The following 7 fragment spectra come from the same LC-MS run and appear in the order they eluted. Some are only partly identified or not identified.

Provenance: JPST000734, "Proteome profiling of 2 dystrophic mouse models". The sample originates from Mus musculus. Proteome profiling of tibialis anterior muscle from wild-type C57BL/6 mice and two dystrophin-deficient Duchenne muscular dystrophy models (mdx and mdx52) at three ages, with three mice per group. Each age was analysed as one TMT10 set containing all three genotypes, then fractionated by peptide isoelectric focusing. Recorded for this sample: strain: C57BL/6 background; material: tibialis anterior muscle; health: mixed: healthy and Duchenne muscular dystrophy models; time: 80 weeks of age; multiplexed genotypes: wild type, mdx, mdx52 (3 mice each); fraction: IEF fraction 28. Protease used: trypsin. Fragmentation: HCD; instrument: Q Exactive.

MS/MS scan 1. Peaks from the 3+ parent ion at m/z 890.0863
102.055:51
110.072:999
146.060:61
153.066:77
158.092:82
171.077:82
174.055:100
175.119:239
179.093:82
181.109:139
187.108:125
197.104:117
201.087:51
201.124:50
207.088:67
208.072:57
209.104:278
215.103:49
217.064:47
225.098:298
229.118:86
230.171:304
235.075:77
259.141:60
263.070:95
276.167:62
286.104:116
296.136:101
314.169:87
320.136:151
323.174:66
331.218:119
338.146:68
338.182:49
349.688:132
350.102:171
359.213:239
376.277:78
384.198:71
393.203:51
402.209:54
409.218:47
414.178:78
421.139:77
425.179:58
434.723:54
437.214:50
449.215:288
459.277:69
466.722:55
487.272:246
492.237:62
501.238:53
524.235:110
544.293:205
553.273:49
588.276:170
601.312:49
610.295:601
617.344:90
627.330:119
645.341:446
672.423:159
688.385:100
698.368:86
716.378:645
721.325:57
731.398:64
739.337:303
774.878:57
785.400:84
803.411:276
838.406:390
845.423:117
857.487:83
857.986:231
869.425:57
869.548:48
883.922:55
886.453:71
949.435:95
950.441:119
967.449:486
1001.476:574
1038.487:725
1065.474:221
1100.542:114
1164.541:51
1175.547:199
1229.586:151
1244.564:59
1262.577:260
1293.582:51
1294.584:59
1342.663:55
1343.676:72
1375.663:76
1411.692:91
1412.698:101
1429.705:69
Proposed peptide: (tmt)-EQGTASM(ox)DVELSHAEVEGSW(kyn)TR - 0.90
Theoretical neutral mass: 2667.2285 Da
Taxon: Mus musculus
Ion assignments: 175.119 (y1 +R); 276.167 (y2 +T); 553.273 (y4 +SW(kyn)); 610.295 (y5 +G); 739.337 (y6 +E); 838.406 (y7 +V); 967.449 (y8 +E); 1038.487 (y9 +A); 1175.547 (y10 +H); 588.276 (y10 2+); 1262.577 (y11 +S); 1375.663 (y12 +L); 359.213 (b1 +(tmt)-E); 487.272 (b2 +Q); 544.293 (b3 +G); 645.341 (b4 +T); 716.378 (b5 +A); 803.411 (b6 +S); 950.441 (b7 +M(ox)); 1065.474 (b8 +D); 1164.541 (b9 +V); 1293.582 (b10 +E); 158.092 (y1-NH3); 259.141 (y2-NH3); 449.215 (y3-NH3); 721.325 (y6-H2O); 949.435 (y8-H2O); 1244.564 (y11-H2O); 627.330 (b4-H2O); 698.368 (b5-H2O); 785.400 (b6-H2O); 886.453 (b7-CH4SO); 1001.476 (b8-CH4SO); 1100.542 (b9-CH4SO); 1229.586 (b10-CH4SO); 1342.663 (b11-CH4SO); 1429.705 (b12-CH4SO); 331.218 (a1); 459.277 (a2); 617.344 (a4); 688.385 (a5); 181.109 (int. HA-CO); 187.108 (int. DV-CO); 197.104 (int. SH-CO); 201.087 (int. AE); 201.124 (int. LS); 207.088 (int. SH-H2O); 209.104 (int. HA); 215.103 (int. DV); 217.064 (int. SM(ox)-H2O); 225.098 (int. SH); 229.118 (int. VE); 235.075 (int. SM(ox)); 263.070 (int. M(ox)D); 296.136 (int. SHA); 320.136 (int. HAE-H2O); 338.146 (int. HAE); 338.182 (int. LSH); 350.102 (int. SM(ox)D); 409.218 (int. LSHA); 421.139 (int. ASM(ox)D); 425.179 (int. SHAE); 437.214 (int. HAEV); 102.055 (Imm-E); 110.072 (Imm-H); 230.171 (whole tag); 1294.584 (b10 isotope); 1343.676 (b11-CH4SO isotope)

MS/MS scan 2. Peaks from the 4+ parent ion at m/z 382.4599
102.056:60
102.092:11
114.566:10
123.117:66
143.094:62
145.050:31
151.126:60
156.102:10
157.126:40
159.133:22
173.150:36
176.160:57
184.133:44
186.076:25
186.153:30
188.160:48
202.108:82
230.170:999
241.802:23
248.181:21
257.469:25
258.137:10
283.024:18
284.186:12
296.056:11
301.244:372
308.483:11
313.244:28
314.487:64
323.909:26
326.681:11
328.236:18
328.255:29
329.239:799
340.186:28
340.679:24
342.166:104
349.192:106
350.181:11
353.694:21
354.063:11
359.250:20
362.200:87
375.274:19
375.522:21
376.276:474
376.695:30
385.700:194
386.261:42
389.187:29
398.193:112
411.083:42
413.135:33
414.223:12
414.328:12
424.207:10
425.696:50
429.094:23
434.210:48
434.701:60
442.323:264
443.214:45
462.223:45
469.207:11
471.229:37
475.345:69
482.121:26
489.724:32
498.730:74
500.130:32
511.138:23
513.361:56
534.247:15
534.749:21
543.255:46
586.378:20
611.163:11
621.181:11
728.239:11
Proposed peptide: none found

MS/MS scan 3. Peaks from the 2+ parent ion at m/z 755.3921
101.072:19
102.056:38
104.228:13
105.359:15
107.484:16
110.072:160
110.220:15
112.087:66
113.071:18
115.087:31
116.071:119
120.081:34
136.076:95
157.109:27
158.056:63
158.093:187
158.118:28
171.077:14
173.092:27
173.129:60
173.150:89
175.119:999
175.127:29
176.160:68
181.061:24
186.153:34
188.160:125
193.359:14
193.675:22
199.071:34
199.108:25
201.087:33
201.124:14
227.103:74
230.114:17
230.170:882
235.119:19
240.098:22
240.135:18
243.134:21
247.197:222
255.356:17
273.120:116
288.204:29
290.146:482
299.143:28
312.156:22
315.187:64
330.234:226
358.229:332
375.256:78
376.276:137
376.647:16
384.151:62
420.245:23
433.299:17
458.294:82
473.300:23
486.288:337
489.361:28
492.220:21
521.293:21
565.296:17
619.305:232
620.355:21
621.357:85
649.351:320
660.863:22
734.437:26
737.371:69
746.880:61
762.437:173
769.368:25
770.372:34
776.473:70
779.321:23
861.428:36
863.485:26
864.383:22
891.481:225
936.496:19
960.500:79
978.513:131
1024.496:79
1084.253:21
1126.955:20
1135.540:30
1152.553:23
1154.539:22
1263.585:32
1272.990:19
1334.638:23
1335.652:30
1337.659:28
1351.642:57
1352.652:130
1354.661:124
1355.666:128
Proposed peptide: (tmt)-QQYLQ(deam)SIEDR - 0.99
Theoretical neutral mass: 1508.7674 Da
Taxon: Mus musculus
Ion assignments: 175.119 (y1 +R); 290.146 (y2 +D); 619.305 (y5 +SIE); 861.428 (y7 +LQ(deam)); 1024.496 (y8 +Y); 1152.553 (y9 +Q); 358.229 (b1 +(tmt)-Q); 486.288 (b2 +Q); 649.351 (b3 +Y); 762.437 (b4 +L); 891.481 (b5 +Q(deam)); 978.513 (b6 +S); 157.109 (y1-H2O); 158.093 (y1-NH3); 273.120 (y2-NH3); 960.500 (b6-H2O); 330.234 (a1); 458.294 (a2); 621.357 (a3); 734.437 (a4); 863.485 (a5); 746.880 (parent-NH3 2+); 173.129 (int. SI-CO); 201.124 (int. SI); 243.134 (int. LQ(deam)); 101.072 (Imm-Q); 102.056 (Imm-E); 112.087 (Imm-R-NH3); 136.076 (Imm-Y); 230.170 (whole tag)

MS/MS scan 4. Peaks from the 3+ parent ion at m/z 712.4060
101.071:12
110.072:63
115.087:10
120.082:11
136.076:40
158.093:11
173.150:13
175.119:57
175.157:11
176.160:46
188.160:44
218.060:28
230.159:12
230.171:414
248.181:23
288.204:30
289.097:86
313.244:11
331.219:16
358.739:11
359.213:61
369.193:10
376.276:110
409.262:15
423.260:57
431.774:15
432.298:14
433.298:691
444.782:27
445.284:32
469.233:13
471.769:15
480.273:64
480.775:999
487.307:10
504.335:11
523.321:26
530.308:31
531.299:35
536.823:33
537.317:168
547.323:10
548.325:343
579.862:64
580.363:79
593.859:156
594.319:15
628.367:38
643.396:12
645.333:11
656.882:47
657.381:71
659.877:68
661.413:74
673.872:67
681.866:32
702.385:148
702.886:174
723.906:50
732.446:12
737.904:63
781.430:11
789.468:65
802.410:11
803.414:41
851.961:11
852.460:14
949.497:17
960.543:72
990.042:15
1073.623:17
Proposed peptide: (tmt)-EK(tmt)EDLLC(cam)GAIN(deam)GK(tmt) - 0.99
Theoretical neutral mass: 2134.1912 Da
Taxon: Mus musculus
Ion assignments: 376.276 (y1 +K(tmt)); 433.298 (y2 +G); 548.325 (y3 +N(deam)); 661.413 (y4 +I); 732.446 (y5 +A); 789.468 (y6 +G); 949.497 (y7 +C(cam)); 359.213 (b1 +(tmt)-E); 358.739 (b2 2+ +K(tmt)); 423.260 (b3 2+ +E); 960.543 (b4 +D); 480.775 (b4 2+); 1073.623 (b5 +L); 537.317 (b5 2+); 593.859 (b6 2+ +L); 673.872 (b7 2+ +C(cam)); 702.385 (b8 2+ +G); 737.904 (b9 2+ +A); 851.961 (b11 2+ +IN(deam)); 531.299 (y3-NH3); 643.396 (y4-H2O); 471.769 (b4-H2O 2+); 331.219 (a1); 218.060 (int. C(cam)G); 289.097 (int. C(cam)GA); 487.307 (int. K(tmt)E); 230.171 (whole tag); 702.886 (b8 2+ isotope); 852.460 (b11 2+ isotope)

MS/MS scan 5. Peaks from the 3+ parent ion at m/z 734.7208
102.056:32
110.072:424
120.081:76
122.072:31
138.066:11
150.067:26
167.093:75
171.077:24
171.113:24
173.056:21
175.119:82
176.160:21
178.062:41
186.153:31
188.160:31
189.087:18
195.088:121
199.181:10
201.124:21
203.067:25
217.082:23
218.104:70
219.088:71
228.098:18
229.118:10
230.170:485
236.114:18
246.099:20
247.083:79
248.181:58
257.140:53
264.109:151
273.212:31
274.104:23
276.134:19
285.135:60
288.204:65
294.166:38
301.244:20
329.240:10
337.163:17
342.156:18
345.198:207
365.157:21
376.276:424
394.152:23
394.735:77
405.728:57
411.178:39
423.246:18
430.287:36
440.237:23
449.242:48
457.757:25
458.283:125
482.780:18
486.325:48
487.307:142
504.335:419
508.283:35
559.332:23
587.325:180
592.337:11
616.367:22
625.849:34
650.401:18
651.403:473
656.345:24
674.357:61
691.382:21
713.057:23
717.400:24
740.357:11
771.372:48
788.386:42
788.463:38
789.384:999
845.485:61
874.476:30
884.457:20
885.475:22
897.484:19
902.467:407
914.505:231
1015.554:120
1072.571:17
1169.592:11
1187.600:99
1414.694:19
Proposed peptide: (tmt)-DLESDIIGDTS(-h2o)GHFQK(tmt) - 0.90
Theoretical neutral mass: 2201.1370 Da
Ion assignments: 376.276 (y1 +K(tmt)); 504.335 (y2 +Q); 651.403 (y3 +F); 788.463 (y4 +H); 394.735 (y4 2+); 845.485 (y5 +G); 423.246 (y5 2+); 914.505 (y6 +S(-h2o)); 457.757 (y6 2+); 508.283 (y7 2+ +T); 345.198 (b1 +(tmt)-D); 458.283 (b2 +L); 587.325 (b3 +E); 674.357 (b4 +S); 789.384 (b5 +D); 902.467 (b6 +I); 1015.554 (b7 +I); 1072.571 (b8 +G); 1187.600 (b9 +D); 1414.694 (b12 +TS(-h2o)G); 486.325 (y2-H2O); 487.307 (y2-NH3); 897.484 (y6-NH3); 449.242 (y6-NH3 2+); 656.345 (b4-H2O); 771.372 (b5-H2O); 884.457 (b6-H2O); 1169.592 (b9-H2O); 430.287 (a2); 559.332 (a3); 874.476 (a6); 167.093 (int. GH-CO); 171.077 (int. TS(-h2o)); 171.113 (int. IG); 173.056 (int. GD); 189.087 (int. ES-CO); 195.088 (int. GH); 201.124 (int. DI-CO); 203.067 (int. SD); 217.082 (int. ES); 228.098 (int. TS(-h2o)G); 229.118 (int. DI); 246.099 (int. S(-h2o)GH-H2O); 257.140 (int. HF-CO); 264.109 (int. S(-h2o)GH); 274.104 (int. GDT); 276.134 (int. FQ); 285.135 (int. HF); 342.156 (int. GHF); 365.157 (int. TS(-h2o)GH); 411.178 (int. S(-h2o)GHF); 102.056 (Imm-E); 110.072 (Imm-H); 120.081 (Imm-F); 230.170 (whole tag)

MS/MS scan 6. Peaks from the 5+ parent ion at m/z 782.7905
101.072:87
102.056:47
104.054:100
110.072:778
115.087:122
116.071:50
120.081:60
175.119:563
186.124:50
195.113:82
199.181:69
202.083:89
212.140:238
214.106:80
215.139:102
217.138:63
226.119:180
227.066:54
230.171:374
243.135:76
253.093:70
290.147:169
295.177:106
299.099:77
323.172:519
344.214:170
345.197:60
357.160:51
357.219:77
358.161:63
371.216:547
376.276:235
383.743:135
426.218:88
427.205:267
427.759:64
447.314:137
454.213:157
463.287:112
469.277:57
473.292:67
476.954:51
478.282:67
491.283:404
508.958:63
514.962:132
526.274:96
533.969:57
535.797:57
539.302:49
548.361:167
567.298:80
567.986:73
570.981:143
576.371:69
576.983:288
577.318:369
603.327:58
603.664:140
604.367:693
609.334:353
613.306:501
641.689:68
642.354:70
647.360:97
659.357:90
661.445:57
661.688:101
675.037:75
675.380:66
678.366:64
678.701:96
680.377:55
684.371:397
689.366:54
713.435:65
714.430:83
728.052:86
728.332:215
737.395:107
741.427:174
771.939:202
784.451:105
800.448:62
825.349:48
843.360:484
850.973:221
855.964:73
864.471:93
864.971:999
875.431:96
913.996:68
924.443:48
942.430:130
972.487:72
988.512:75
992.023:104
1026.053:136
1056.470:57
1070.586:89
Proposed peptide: (tmt)-NFLHLTDK(tmt)DGEPPQMLLEDSNNVDDSVHDR at M+1 - 0.98
Theoretical neutral mass: 3907.9052 Da
Taxon: Mus musculus
Ion assignments: 175.119 (y1 +R); 290.147 (y2 +D); 427.205 (y3 +H); 214.106 (y3 2+); 526.274 (y4 +V); 613.306 (y5 +S); 728.332 (y6 +D); 843.360 (y7 +D); 942.430 (y8 +V); 1056.470 (y9 +N); 344.214 (b1 +(tmt)-N); 491.283 (b2 +F); 604.367 (b3 +L); 741.427 (b4 +H); 371.216 (b4 2+); 427.759 (b5 2+ +L); 478.282 (b6 2+ +T); 1070.586 (b7 +D); 535.797 (b7 2+); 714.430 (b8 2+ +K(tmt)); 771.939 (b9 2+ +D); 514.962 (b9 3+); 800.448 (b10 2+ +G); 533.969 (b10 3+); 864.971 (b11 2+ +E); 576.983 (b11 3+); 609.334 (b12 3+ +P); 641.689 (b13 3+ +P); 1026.053 (b14 2+ +Q); 684.371 (b14 3+); 728.052 (b15 3+ +M); 825.349 (y7-H2O); 469.277 (b6-H2O 2+); 855.964 (b11-H2O 2+); 463.287 (a2); 576.371 (a3); 713.435 (a4); 195.113 (int. PP); 202.083 (int. SN); 215.139 (int. LT); 226.119 (int. PQ); 243.135 (int. LE); 253.093 (int. HD); 323.172 (int. PPQ); 357.160 (int. PQM); 358.161 (int. LED); 454.213 (int. PPQM); 473.292 (int. DK(tmt)); 567.298 (int. PPQML); 659.357 (int. K(tmt)DGE); 680.377 (int. PPQMLL); 689.366 (int. TDK(tmt)D); 101.072 (Imm-Q); 102.056 (Imm-E); 104.054 (Imm-M); 110.072 (Imm-H); 120.081 (Imm-F); 230.171 (whole tag); 577.318 (b11 3+ isotope)

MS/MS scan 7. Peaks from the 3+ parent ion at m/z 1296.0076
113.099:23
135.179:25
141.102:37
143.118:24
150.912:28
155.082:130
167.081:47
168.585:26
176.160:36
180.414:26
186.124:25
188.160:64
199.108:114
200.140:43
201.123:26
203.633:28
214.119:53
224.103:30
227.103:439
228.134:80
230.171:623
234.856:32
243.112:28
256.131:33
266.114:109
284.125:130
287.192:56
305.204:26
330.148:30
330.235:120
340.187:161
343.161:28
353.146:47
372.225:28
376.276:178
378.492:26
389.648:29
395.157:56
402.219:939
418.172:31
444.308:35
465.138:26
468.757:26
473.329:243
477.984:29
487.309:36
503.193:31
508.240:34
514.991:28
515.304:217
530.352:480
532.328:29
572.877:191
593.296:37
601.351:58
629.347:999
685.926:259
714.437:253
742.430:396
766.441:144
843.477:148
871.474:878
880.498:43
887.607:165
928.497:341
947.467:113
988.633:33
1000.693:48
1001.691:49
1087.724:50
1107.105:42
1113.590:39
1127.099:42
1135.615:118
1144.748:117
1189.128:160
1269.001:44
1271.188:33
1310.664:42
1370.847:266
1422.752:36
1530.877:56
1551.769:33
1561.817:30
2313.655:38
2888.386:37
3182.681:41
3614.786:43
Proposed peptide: (tmt)-GDINIEGPSM(ox)NIEGPELN(deam)VEC(cam)PEGSLK(tmt)GPK(tmt) at M+1 - 0.85; else anything else - 0.15
Theoretical neutral mass: 3883.9792 Da
Taxon: Mus musculus
Ion assignments: 376.276 (y1 +K(tmt)); 473.329 (y2 +P); 530.352 (y3 +G); 887.607 (y4 +K(tmt)); 444.308 (y4 2+); 1000.693 (y5 +L); 1087.724 (y6 +S); 1144.748 (y7 +G); 572.877 (y7 2+); 1370.847 (y9 +PE); 685.926 (y9 2+); 1530.877 (y10 +C(cam)); 1107.105 (y16 2+); 1135.615 (y17 2+ +G); 287.192 (b1 +(tmt)-G); 402.219 (b2 +D); 515.304 (b3 +I); 629.347 (b4 +N); 742.430 (b5 +I); 871.474 (b6 +E); 928.497 (b7 +G); 1127.099 (y17-NH3 2+); 1422.752 (b12-CH4SO); 487.309 (a3); 601.351 (a4); 714.437 (a5); 843.477 (a6); 155.082 (int. GP); 199.108 (int. PE-CO); 200.140 (int. IN-CO); 201.123 (int. SL); 227.103 (int. PE); 228.134 (int. IN); 266.114 (int. EGP-H2O); 284.125 (int. EGP); 340.187 (int. PEL); 343.161 (int. DIN); 230.171 (whole tag); 1001.691 (y5 isotope)